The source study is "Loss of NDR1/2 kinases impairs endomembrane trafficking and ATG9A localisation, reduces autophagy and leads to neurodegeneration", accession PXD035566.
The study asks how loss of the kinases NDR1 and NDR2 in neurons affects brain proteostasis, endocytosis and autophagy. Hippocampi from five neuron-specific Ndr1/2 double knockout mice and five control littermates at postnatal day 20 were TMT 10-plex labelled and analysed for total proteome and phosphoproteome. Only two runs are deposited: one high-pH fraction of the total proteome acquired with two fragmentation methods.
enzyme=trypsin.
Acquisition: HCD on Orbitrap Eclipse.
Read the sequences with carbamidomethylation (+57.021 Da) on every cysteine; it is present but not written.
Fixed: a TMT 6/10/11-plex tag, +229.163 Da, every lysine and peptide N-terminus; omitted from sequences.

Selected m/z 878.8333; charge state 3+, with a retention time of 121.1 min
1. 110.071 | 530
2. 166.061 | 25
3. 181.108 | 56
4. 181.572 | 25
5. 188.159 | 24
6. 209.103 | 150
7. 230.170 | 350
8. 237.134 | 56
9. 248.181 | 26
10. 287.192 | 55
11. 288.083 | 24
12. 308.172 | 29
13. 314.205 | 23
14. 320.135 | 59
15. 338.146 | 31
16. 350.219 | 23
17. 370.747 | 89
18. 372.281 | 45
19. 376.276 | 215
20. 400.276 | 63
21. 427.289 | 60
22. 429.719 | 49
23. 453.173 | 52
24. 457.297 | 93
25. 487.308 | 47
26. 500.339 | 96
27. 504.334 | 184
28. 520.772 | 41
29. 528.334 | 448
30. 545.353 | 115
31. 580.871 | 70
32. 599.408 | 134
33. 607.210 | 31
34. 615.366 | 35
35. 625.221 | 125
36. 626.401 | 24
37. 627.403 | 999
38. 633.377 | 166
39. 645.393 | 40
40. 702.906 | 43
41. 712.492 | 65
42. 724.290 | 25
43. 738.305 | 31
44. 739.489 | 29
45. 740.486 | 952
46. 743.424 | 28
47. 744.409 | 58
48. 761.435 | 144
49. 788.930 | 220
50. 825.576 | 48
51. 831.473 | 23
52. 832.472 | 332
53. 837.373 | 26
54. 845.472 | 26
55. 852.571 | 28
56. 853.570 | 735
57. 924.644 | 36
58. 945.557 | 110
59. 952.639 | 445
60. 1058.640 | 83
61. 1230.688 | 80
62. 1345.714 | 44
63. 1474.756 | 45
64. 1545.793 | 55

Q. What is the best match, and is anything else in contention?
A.
* GLGAVILVHAEN[+0.9840]GDLIAQEQK (very strong, 99%)

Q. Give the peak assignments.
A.
m/z 110.071: Imm-H
m/z 181.108: HA-CO internal
m/z 209.103: HA internal
m/z 230.170: tag ion
m/z 237.134: VH internal
m/z 287.192: b1
m/z 288.083: N[+0.9840]GD internal
m/z 308.172: VHA internal
m/z 320.135: HAE-H2O internal
m/z 338.146: HAE internal
m/z 350.219: LVH internal
m/z 372.281: a2
m/z 376.276: y1
m/z 400.276: b2
m/z 453.173: HAEN[+0.9840] internal
m/z 457.297: b3
m/z 487.308: y2-NH3
m/z 500.339: a4
m/z 504.334: y2
m/z 528.334: b4
m/z 545.353: b9 2+
m/z 580.871: b10 2+
m/z 599.408: a5
m/z 615.366: y3-H2O
m/z 627.403: b5
m/z 633.377: y3
m/z 645.393: b11 2+
m/z 702.906: b12 2+
m/z 712.492: a6
m/z 740.486: b6
m/z 743.424: y4-H2O
m/z 744.409: y4-NH3
m/z 761.435: y4
m/z 788.930: b14 2+
m/z 825.576: a7
m/z 832.472: y5
m/z 845.472: b15 2+
m/z 853.570: b7
m/z 924.644: a8
m/z 945.557: y6
m/z 952.639: b8
m/z 1058.640: y7
m/z 1230.688: y9
m/z 1345.714: y10
m/z 1474.756: y11
m/z 1545.793: y12

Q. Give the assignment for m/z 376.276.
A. Ion: y1. m/z: 376.276. Corresponds to the last residue (K), charge 1+.